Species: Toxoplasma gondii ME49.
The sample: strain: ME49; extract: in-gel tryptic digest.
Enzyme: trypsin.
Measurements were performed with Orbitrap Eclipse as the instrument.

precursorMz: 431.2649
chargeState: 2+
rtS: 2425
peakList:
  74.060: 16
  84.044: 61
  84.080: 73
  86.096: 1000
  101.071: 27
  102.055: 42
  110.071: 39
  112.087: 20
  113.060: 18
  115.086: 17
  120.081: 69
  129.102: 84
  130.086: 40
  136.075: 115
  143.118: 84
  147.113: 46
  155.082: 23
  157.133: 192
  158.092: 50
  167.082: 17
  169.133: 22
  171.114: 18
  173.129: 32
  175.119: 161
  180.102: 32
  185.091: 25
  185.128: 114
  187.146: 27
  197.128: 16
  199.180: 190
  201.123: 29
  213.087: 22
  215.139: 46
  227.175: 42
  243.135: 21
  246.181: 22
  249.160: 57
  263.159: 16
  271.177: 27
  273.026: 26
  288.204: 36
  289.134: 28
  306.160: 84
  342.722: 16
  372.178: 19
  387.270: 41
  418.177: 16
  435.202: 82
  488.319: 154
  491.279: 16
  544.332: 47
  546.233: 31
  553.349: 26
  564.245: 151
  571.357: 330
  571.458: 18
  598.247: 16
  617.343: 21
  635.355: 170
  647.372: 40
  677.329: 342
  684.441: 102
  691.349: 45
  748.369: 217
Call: LLM[Oxidation]TVIR (confidence 0.99)
Calculated mass: 860.5154 Da | Mass error: -0.1 ppm | Bonds covered: 5 of 6 | Neutral mass: 860.515 Da
Labelled peaks:
mz,ion
74.060,imm(T)
86.096,imm(L/I)
112.087,imm(R-NH3)
158.092,y(1)-NH3
175.119,y(1)
199.180,a(2)
227.175,b(2)
271.177,y(2)-NH3
288.204,y(2)
387.270,y(3)
488.319,y(4)
571.357,y(5)-CH4SO
617.343,y(5)-H2O
635.355,y(5)
684.441,y(6)-CH4SO
Probably co-isolated: LALEEMR [z=2] - b(2) 185.128, y(2) 306.160, y(3) 435.202, y(4) 564.245, y(5) 677.329, y(6) 748.369